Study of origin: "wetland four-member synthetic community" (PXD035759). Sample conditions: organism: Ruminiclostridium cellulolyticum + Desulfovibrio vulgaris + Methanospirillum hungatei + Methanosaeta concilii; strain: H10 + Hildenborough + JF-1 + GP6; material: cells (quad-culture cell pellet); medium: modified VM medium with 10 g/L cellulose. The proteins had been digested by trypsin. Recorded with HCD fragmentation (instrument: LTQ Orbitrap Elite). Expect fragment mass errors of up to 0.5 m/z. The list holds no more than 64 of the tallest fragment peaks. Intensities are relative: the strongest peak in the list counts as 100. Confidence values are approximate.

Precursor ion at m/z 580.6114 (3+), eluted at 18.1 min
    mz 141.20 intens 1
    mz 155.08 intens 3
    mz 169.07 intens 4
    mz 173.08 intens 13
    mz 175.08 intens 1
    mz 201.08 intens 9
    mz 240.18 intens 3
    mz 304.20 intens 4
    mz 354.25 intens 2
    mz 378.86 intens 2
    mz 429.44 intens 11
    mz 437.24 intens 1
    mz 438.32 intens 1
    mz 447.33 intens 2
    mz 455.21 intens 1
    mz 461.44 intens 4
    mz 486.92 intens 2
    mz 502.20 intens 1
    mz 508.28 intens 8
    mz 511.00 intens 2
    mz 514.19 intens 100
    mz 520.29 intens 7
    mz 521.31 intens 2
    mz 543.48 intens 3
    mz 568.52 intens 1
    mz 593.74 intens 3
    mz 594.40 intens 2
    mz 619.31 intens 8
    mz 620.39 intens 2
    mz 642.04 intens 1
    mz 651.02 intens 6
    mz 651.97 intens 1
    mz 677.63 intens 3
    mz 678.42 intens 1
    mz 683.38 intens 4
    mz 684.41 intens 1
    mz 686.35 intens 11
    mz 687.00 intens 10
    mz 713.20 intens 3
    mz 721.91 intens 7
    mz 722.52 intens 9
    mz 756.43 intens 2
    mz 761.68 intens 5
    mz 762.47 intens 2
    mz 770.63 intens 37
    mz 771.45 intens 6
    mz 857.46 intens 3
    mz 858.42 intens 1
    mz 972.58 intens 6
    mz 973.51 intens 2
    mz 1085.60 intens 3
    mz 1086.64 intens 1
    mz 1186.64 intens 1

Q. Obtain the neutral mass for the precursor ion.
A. By the relation M = (m/z − 1.00728) × 3, M is 1738.812 Da.

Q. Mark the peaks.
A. 514.19 y14^3+, 770.63 y14^2+, 173.08 a2, 429.44 y7^2+, 686.35 y12^2+, 201.08 b2, 508.28 y14-H2O^3+ or y14-NH3^3+, 619.31 y5, 721.91 y13^2+, 520.29 y4, 651.02 y11^2+, 972.58 y8, 304.20 y2, 857.46 y7, 543.48 y9^2+, 593.74 y10^2+, 1085.60 y9, 973.51 y8 isotope, 756.43 y6, 378.86 y6^2+, 521.31 y4 isotope, 620.39 y5 isotope, 1186.64 y10, 858.42 y7 isotope, 1086.64 y9 isotope

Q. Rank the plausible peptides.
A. AEPAANTIDTHVSEER
Estimated probability: 0.99

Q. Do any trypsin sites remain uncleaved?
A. Zero.

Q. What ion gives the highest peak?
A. m/z 514.19 corresponds to y14^3+, i.e. the last 14 residues (PAANTIDTHVSEER), charge 3+.